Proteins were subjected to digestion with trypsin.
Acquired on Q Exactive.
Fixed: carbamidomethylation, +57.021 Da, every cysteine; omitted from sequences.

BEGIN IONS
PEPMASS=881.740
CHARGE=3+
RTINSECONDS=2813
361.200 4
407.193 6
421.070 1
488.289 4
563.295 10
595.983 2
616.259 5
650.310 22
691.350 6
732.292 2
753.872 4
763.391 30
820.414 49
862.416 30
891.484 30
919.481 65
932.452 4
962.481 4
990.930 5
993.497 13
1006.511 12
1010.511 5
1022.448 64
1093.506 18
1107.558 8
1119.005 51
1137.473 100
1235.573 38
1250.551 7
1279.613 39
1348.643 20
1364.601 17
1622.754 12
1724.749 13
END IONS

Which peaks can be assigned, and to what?
407.19 -> y4 | 563.30 -> y5 | 691.35 -> y6 | 862.42 -> y8 | 1022.45 -> y9 | 1137.47 -> y10 | 1250.55 -> y11 | 1364.60 -> y12 | 650.31 -> b5 | 763.39 -> b6 | 820.41 -> b7 | 919.48 -> b8 | 1006.51 -> b9 | 1107.56 -> b10 | 1279.61 -> b12 | 753.87 -> b14++ | 1119.01 -> b20++ | 891.48 -> a8

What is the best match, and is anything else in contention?
RYCGILGVSTGDNLDCGNQRPFGS - 99%

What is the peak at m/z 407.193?
The peak at m/z 407.193 belongs to y4, i.e. the last 4 residues (PFGS), charge 1+.